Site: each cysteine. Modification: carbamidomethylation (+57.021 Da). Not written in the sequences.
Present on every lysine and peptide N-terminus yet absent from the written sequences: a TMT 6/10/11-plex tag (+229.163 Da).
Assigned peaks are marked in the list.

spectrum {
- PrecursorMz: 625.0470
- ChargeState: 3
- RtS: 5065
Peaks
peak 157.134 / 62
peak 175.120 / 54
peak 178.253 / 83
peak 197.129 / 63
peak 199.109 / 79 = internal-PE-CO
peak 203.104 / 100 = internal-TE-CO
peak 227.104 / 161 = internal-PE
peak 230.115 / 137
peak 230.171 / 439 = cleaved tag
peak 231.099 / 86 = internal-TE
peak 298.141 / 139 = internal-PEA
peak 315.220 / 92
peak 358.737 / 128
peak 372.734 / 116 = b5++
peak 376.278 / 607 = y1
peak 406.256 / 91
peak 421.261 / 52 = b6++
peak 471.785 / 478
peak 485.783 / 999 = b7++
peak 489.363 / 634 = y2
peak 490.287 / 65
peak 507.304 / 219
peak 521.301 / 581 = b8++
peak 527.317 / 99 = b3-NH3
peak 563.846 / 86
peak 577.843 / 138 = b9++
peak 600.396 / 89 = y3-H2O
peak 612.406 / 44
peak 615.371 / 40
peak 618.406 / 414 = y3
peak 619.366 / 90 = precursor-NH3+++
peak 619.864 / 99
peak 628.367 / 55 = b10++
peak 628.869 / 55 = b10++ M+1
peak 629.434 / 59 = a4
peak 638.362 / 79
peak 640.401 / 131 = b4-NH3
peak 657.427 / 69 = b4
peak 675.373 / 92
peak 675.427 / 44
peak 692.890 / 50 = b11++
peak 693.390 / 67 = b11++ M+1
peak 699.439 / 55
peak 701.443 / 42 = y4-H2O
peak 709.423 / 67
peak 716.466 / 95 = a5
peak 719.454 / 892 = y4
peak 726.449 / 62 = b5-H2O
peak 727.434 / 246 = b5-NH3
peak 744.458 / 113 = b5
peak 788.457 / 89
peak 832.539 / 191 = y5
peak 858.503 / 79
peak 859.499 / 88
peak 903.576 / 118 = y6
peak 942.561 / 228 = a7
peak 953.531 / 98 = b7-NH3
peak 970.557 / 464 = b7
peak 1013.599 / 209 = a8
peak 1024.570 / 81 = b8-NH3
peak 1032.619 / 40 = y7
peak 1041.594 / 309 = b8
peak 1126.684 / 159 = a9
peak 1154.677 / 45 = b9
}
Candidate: RTGLSPEAITELK (prob. 99%)
Theoretical neutral mass: 1872.1086 Da
Mass error: +5.6 ppm
Intensity explained: 79%
Backbone bonds with an ion: 9 of 12
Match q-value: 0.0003
Species: Desulfitobacterium hafniense
Order not shown by the fragments: R1-L4

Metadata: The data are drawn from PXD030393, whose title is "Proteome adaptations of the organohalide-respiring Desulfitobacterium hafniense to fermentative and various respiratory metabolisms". The material is from Desulfitobacterium hafniense DCB-2. Experimental condition: strain: DCB-2; material: cells; extract: OFF-Gel peptide fraction; fraction: 07. Protein cleavage by trypsin. Mass spectrometer: Orbitrap Fusion Lumos. Fragmentation method: HCD.